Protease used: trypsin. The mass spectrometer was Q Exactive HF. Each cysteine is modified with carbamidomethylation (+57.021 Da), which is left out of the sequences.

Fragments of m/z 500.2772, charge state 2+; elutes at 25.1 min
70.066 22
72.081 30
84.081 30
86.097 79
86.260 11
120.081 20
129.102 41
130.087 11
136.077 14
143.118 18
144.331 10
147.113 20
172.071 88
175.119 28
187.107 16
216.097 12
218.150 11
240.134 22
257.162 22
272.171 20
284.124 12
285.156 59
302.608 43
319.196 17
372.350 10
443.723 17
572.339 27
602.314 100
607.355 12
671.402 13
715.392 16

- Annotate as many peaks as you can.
  147.11	y1+
218.15	y2+
319.20	y3+
602.31	y6+
715.39	y7+
172.07	b2+
285.16	b3+
129.10	y1-H2O+
130.09	y1-NH3+
257.16	a3+
284.12	int(PGE)
70.07	immonium P
84.08	immonium K-NH3
86.10	immonium L/I

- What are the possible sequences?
  GNLLPGETAK 0.99

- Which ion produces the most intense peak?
  The peak at m/z 602.314 belongs to y6+, i.e. the last 6 residues (PGETAK), charge 1+.

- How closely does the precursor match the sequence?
  Taking 500.2771 as the calculated m/z, the error equals +0.2 ppm.